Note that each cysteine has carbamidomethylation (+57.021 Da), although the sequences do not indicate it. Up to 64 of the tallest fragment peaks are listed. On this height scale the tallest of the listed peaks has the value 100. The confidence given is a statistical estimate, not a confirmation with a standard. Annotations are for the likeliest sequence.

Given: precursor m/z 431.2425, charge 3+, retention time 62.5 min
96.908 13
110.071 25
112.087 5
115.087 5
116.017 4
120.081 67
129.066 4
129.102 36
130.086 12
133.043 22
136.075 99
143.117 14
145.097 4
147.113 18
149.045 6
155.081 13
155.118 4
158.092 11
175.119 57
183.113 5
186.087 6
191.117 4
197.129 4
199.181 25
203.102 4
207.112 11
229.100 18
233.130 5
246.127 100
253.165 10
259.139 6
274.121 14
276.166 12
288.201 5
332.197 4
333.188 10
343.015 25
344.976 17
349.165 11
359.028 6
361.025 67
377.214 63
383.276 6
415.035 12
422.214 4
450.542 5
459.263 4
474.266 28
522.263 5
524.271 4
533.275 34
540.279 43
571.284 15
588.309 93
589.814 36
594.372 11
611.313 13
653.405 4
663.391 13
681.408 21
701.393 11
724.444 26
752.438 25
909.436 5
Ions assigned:
136.075 → imm. Y
377.214 → y3
175.119 → y1
540.279 → y4
589.814 → y11++
533.275 → y10++
724.444 → a8
752.438 → b8
199.181 → a2
681.408 → b7
611.313 → y5
663.391 → b7-H2O
276.166 → y2
594.372 → b6
158.092 → y1-NH3
383.276 → b3
259.139 → y2-NH3
909.436 → y9
522.263 → y4-H2O
112.087 → imm. R-NH3
524.271 → y10-H2O++
653.405 → a7
332.197 → b7-H2O++
Best match: LIRPGGSAYTTR
P(correct): 0.99
Other possibilities: -
Mods: none
Mass error: +1.0 ppm
Explained intensity: 42%
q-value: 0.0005
Termini: one end was not made by the enzyme
Order taken from the database: P4-G6

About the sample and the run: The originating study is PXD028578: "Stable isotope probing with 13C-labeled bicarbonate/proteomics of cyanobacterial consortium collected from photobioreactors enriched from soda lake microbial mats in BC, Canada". Species: Phormidium sp. OSCR. Cell pellets lysed in SDT buffer with bead beating and heating; FASP tryptic digestion; nanoLC on 50 cm PepMap C18 column, 260 min gradient, Q Exactive Plus Orbitrap; 13C/12C of peptides by Calis-p. Sample conditions: material: cell pellet; treatment: 13C-bicarbonate (2% 13C); setting: stirred photobioreactor, 16:8 h light:dark. Proteins were digested with trypsin. The spectra were recorded with HCD fragmentation.